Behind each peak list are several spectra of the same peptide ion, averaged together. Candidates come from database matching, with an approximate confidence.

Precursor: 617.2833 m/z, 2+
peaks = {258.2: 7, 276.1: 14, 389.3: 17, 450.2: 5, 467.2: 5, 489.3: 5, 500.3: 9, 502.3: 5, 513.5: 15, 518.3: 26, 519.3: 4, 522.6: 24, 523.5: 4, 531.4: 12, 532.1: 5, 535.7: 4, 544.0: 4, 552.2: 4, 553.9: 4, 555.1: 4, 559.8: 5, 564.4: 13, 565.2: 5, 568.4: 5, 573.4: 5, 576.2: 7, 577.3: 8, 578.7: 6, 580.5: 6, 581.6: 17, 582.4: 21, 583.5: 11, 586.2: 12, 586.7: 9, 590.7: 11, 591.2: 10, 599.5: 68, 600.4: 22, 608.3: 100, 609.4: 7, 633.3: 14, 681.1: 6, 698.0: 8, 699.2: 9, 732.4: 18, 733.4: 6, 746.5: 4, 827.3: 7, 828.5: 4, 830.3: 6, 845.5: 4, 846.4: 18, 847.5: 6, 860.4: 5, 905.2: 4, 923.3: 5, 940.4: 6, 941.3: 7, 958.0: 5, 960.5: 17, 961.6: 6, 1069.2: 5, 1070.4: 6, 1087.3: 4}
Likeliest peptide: DGTNNDVEIEK
Conf.: very strong
Molecular formula: C49H80N14O23 | Calculated monoisotopic mass: 1232.5521 Da | From protein: 25S rRNA (cytosine-C(5))-methyltransferase nop2 (nop2, O94268) | Order taken from the database: D6-V7, E10-K11
Peak annotations: 258.2 (y2-H2O), 276.1 (y2), 389.3 (y3), 500.3 (y4-H2O), 502.3 (b5), 518.3 (y4), 519.3 (y4 isotope), 531.4 (y9 2+), 559.8 (y10 2+), 608.3 (parent-H2O 2+), 699.2 (b7-NH3), 732.4 (y6), 733.4 (y6 isotope), 827.3 (b8-H2O), 846.4 (y7), 847.5 (y7 isotope), 940.4 (b9-H2O), 960.5 (y8), 961.6 (y8 isotope), 1070.4 (b10-NH3)

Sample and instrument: The sample derives from Schizosaccharomyces pombe. The peptide ions were fragmented by CID. Expect fragment mass errors of up to 0.5 m/z.